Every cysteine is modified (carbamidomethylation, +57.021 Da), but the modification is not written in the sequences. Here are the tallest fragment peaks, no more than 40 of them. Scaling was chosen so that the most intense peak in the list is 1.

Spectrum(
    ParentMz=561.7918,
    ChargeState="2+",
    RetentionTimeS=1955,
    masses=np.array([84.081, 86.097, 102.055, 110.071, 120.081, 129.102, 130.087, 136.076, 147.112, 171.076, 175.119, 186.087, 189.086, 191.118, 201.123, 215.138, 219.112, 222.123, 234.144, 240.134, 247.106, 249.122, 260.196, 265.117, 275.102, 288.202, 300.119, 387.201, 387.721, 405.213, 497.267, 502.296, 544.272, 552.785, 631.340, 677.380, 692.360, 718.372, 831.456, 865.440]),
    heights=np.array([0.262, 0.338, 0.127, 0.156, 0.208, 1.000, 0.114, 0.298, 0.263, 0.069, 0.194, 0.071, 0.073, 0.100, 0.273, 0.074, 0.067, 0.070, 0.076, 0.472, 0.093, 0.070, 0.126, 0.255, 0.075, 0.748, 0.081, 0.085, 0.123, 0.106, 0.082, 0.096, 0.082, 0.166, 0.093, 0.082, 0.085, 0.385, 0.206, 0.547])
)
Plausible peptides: {"EKFSEVDIR": 0.98}
Modifications: none
Chemical formula: C49H79N13O17
Cleavages seen: 7 of 8
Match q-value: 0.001
Order not shown by the fragments: V6-D7
Fragment matches: 288.202 -> y2, 865.440 -> y7, 240.134 -> b2-H2O, 718.372 -> y6, 86.097 -> immonium L/I, 84.081 -> immonium K-NH3, 120.081 -> immonium F, 175.119 -> y1, 552.785 -> precursor-H2O^2, 102.055 -> a1, 405.213 -> b3, 502.296 -> y4, 631.340 -> y5, 387.201 -> b3-H2O, 497.267 -> y8^2

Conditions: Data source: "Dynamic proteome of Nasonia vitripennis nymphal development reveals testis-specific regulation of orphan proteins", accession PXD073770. The sample was prepared from Nasonia vitripennis. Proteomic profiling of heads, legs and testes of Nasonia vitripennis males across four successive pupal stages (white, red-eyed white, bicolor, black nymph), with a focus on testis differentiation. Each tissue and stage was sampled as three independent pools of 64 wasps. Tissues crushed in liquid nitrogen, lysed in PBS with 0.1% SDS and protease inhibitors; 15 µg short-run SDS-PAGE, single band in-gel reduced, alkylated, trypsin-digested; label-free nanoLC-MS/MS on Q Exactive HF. Protein digestion was performed with trypsin. The instrument used was Q Exactive HF.